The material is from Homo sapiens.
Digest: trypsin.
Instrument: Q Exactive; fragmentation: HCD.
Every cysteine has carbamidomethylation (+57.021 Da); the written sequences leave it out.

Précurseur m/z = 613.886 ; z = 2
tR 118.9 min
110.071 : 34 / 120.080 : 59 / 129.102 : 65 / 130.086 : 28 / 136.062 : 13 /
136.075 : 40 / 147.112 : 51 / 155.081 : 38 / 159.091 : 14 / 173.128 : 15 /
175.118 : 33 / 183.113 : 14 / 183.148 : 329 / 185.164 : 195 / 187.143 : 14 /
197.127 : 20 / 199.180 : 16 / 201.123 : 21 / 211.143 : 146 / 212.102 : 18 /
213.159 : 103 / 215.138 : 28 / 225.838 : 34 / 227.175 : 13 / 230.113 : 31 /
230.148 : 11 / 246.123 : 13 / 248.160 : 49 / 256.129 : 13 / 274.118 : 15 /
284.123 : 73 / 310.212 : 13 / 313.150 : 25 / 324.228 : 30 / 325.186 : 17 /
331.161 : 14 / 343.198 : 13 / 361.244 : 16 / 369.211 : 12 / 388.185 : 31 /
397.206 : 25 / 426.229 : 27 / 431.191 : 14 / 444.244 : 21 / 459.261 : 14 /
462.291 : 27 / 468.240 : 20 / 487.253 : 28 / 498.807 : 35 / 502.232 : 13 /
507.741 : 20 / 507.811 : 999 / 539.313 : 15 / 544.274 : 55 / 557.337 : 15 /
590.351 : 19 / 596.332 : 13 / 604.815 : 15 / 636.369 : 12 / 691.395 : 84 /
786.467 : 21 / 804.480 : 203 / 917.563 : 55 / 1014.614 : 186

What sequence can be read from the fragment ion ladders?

The precursor ion at m/z 613.886 carries charge 2+, so its neutral mass is 1225.757 Da.

The y ions, taken from the C-terminus, build up from water plus a proton (19.018):
y1 147.112: +128.094 = K
y2 248.160: +101.048 = T
y3 361.244: +113.084 = L/I
y4 462.291: +101.047 = T
y5 590.351: +128.060 = Q
y6 691.395: +101.044 = T
y7 804.480: +113.085 = L/I
y8 917.563: +113.083 = L/I
y9 1014.614: +97.051 = P
Whole peptide (MH+) minus the last y ion: 212.15 = tentatively L/I + V, order unknown

b ions read from the N-terminal end; the starting point is a proton (1.007):
b2 213.159: +212.152 = tentatively L/I + V, order unknown
b3 310.212: +97.053 = P

From these steps alone: [212.152 Da]PLLTQTLTK. Each L may be isoleucine.

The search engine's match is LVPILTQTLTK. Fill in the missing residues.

The gap of 212.152 is LV, calculated 212.152.
Total: 1225.765 Da calculated, 1225.757 Da from the precursor.

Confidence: very strong, 99%
Fragment annotation:
m/z 147.112: y1
m/z 248.160: y2
m/z 361.244: y3
m/z 462.291: y4
m/z 590.351: y5
m/z 691.395: y6
m/z 804.480: y7
m/z 917.563: y8
m/z 1014.614: y9
m/z 507.811: y9++
m/z 213.159: b2
m/z 310.212: b3
m/z 129.102: y1-H2O
m/z 130.086: y1-NH3
m/z 230.148: y2-H2O
m/z 786.467: y7-H2O
m/z 498.807: y9-H2O++
m/z 185.164: a2
m/z 183.148: internal PI-CO
m/z 187.143: internal LT-CO
m/z 197.127: internal VP
m/z 199.180: internal IL-CO
m/z 211.143: internal PI
m/z 212.102: internal TQ-H2O
m/z 215.138: internal LT
m/z 227.175: internal IL
m/z 230.113: internal TQ
m/z 313.150: internal TQT-H2O
m/z 324.228: internal PIL
m/z 325.186: internal LTQ-H2O
m/z 331.161: internal TQT
m/z 343.198: internal LTQ
m/z 444.244: internal LTQT